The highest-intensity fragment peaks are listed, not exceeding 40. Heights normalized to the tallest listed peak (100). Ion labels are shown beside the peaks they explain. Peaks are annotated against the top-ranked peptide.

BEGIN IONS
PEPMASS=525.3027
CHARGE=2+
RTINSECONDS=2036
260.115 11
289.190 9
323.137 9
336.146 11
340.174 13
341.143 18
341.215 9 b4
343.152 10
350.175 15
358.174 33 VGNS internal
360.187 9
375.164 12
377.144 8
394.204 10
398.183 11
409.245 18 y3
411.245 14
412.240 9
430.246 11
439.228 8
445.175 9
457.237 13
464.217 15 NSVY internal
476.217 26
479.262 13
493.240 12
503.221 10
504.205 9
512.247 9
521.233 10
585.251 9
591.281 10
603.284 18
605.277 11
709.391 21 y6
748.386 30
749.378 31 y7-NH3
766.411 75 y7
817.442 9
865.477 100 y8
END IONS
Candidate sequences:
- ALVGNSVYVK | 0.90
Precursor error: -0.8 ppm; Bonds covered: 4 of 9; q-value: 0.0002; Observed mass: 1048.591 Da; Order not shown by the fragments: A1-L2, N5-V7, Y8-K10

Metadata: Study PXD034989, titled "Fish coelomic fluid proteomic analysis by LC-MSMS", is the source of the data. Digest: trypsin. What were the spectra measured on? timsTOF Pro.